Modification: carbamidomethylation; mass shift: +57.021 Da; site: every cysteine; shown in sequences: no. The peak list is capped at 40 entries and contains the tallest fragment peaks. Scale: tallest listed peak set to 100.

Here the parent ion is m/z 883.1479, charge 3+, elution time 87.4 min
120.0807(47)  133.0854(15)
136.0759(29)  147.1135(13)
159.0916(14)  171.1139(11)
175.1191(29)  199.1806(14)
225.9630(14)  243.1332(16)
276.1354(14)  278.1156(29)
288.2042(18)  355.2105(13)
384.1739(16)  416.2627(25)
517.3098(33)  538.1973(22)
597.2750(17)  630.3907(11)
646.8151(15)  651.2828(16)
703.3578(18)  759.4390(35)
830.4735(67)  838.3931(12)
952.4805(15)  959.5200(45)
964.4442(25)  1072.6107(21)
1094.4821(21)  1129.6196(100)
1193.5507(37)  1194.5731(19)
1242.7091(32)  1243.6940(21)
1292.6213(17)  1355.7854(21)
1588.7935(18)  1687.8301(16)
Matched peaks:
| m/z | ion |
|---|---|
| 175.1191 | y1 |
| 288.2042 | y2 |
| 416.2627 | y3 |
| 517.3098 | y4 |
| 630.3907 | y5 |
| 759.4390 | y6 |
| 830.4735 | y7 |
| 959.5200 | y8 |
| 1072.6107 | y9 |
| 1129.6196 | y10 |
| 1242.7091 | y11 |
| 1355.7854 | y12 |
| 278.1156 | b2 |
| 538.1973 | b4 |
| 651.2828 | b5 |
| 1094.4821 | b9 |
| 1193.5507 | b10 |
| 1292.6213 | b11 |
| 171.1139 | internal LG |
| 243.1332 | internal EI |
| 136.0759 | Y immonium |
Peptide: YNMEIESLNVVLLGLEAELTQLR
How sure: fairly high
Chemical formula: C117H195N29O38S | Calculated mass: 2646.3939 Da | Precursor mass error: +10.6 ppm | Precursor neutral mass: 2646.422 Da | Stretches of unproven order: Y1-N2, M3-E4, E6-N9

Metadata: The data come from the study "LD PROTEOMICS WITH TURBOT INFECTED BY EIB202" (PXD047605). The biological source of the sample is Scophthalmus maximus. Liver homogenised in sucrose buffer, lipid droplets purified by ultracentrifugation and washing, proteins extracted; 4D label-free LC-MS/MS on Q Exactive HF. Sample details: material: liver lipid droplets; time: 48 hours post-injection; treatment: PBS injection (control). Digestion was done with trypsin. The fragmentation method was HCD, and the measurements were made on Q Exactive HF.